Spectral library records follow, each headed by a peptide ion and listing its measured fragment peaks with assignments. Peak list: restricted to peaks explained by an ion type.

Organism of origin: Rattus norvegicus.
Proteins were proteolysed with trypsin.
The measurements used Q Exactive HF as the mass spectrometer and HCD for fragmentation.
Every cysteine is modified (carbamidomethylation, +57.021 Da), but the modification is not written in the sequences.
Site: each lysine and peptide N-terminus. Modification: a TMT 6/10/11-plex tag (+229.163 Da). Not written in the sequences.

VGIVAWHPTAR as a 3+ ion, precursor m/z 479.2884
110.072:999 [imm. H]
158.093:86 [y1-17]
159.092:272 [imm. W]
175.119:288 [y1]
230.171:250 [intact tag]
291.159:62 [y5(2+)]
444.257:599 [y4]
499.346:160 [b3]
581.316:144 [y5]
598.418:158 [b4]
669.452:359 [b5]
827.537:52 [a6]
855.529:101 [b6]
Confidence: 90%

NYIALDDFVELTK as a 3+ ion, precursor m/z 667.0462
120.081:999 [imm. F]
136.076:28 [imm. Y]
185.129:54 [int IA]
201.124:48 [int LD-28]
215.140:51 [int LT]
229.119:160 [int LD]
230.171:153 [intact tag]
231.062:31 [int DD]
300.156:49 [int ALD]
344.146:136 [int LDD]
344.214:30 [b1]
376.276:582 [y1]
378.129:39 [int DDF]
415.182:87 [int ALDD]
459.314:29 [y2-18]
477.325:810 [y2]
507.278:130 [b2]
572.398:49 [y3-18]
590.409:399 [y3]
620.362:311 [b3]
691.400:479 [b4]
701.442:147 [y4-18]
719.452:508 [y4]
804.484:136 [b5]
818.521:103 [y5]
919.511:112 [b6]
1034.539:773 [b7]
1153.607:40 [a8]
1181.607:254 [b8]
1409.711:39 [b10]
Confidence: 99%

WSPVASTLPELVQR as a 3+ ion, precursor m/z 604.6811
175.119:119 [y1]
199.109:43 [int PE-28]
227.103:98 [int PE]
230.171:128 [intact tag]
340.187:70 [int LPE]
371.217:144 [y6(2+)]
441.237:74 [int TLPE]
503.282:230 [b2]
515.333:156 [y4]
644.376:100 [y5]
699.404:350 [b4]
724.404:43 [y6-17]
741.427:999 [y6]
770.440:167 [b5]
839.467:114 [b6-18]
854.514:78 [y7]
857.480:47 [b6]
940.512:193 [b7-18]
958.521:105 [b7]
Confidence: 99%

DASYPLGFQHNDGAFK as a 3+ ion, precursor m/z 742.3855
101.072:231 [imm. Q]
110.072:940 [imm. H]
120.081:456 [imm. F]
230.171:532 [intact tag]
345.199:141 [b1]
376.276:705 [y1]
503.266:229 [b3]
509.270:561 [y7(2+)]
523.346:389 [y2]
594.383:167 [y3]
638.338:159 [a4]
648.325:128 [b4-18]
651.408:674 [y4]
666.331:999 [b4]
673.338:195 [b10(2+)]
730.366:153 [b11(2+)]
736.712:499 [precursor-17(3+)]
766.432:516 [y5]
787.881:242 [b12(2+)]
876.464:328 [b6]
880.476:833 [y6]
933.492:517 [b7]
1017.536:335 [y7]
1052.567:125 [a8]
1080.565:367 [b8]
1208.617:484 [b9]
Confidence: 99%

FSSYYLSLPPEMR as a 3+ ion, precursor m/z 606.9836
120.081:430 [imm. F]
136.076:999 [imm. Y]
175.119:323 [y1]
230.171:630 [intact tag]
306.160:180 [y2]
315.159:214 [y5(2+)]
532.255:160 [y4]
551.304:171 [b3]
629.309:904 [y5]
714.369:506 [b4]
829.422:235 [y7]
877.431:454 [b5]
1059.534:173 [b7-18]
Confidence: 99%